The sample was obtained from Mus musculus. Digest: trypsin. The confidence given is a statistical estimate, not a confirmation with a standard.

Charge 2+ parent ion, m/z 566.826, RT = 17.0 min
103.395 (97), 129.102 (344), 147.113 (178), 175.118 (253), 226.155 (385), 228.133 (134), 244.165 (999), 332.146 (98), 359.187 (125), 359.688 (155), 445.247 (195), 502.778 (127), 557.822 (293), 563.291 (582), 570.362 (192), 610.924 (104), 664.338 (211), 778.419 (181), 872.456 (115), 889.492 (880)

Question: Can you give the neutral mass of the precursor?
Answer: 1131.637 Da; that is (m/z − 1.00728) times 2.

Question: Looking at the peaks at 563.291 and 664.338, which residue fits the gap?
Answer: The distance between the peaks is 101.047, which fits the residue mass of threonine (T), 101.048.

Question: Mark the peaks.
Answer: 147.113: y1 +K, 244.165: y2 +P, 570.362: y5 +TPK, 563.291: b4, 664.338: b5 +T, 889.492: b7 +PK, 445.247: b7++, 129.102: y1-H2O, 226.155: y2-H2O, 872.456: b7-NH3, 557.822: precursor-H2O++

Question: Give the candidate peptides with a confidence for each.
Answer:
- RKYDTPKPK [0.95]

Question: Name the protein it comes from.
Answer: Translocon-associated protein subunit beta (Ssr2, Q9CPW5), residues 173 to 181.

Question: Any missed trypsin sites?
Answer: The peptide has 2, after R1 and K2.

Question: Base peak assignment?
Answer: The identity of the m/z 244.165 peak is y2: the last 2 residues (PK), charge 1+.